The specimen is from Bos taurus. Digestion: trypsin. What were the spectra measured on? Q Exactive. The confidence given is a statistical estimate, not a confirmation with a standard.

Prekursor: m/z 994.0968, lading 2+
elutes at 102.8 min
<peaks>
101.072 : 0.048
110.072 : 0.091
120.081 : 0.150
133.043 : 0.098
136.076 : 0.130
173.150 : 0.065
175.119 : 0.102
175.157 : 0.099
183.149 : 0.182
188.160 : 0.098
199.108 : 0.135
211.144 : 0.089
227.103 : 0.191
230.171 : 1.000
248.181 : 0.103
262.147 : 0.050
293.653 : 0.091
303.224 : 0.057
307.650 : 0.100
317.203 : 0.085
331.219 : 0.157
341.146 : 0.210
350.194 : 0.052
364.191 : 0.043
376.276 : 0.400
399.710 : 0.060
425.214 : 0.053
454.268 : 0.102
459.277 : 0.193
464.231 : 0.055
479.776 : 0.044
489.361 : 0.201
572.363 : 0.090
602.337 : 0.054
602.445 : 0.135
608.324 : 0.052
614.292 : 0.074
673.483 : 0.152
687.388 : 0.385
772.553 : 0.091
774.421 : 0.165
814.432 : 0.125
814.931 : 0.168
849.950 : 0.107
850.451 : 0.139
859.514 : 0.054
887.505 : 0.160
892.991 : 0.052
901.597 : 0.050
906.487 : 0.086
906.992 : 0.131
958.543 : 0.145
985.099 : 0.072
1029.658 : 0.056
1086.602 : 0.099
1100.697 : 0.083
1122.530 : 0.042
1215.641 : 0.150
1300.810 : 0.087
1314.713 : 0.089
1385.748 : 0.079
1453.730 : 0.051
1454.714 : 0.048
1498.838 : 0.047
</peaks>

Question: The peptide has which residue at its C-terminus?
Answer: The residue is lysine (K).

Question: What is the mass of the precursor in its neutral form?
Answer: (m/z − 1.00728) × 2 = 1986.179 Da.

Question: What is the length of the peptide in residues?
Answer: Residue count: 14.

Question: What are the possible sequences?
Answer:
* (tmt)-TQLDSLAQEVALLK(tmt) (prob. 99%)

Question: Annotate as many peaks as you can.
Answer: y1 +K(tmt) (376.276); y2 +L (489.361); y3 +L (602.445); y4 +A (673.483); y5 +V (772.553); y6 +E (901.597); y7 +Q (1029.658); y8 +A (1100.697); y10 +SL (1300.810); b1 +(tmt)-T (331.219); b2 +Q (459.277); b3 +L (572.363); b4 +D (687.388); b5 +S (774.421); b6 +L (887.505); b7 +A (958.543); b8 +Q (1086.602); b9 +E (1215.641); b10 +V (1314.713); b11 +A (1385.748); b12 +L (1498.838); a1 (303.224); a6 (859.514); prec-H2O++ (985.099); imm Q (101.072); intact tag (230.171)

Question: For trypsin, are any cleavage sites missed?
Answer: None.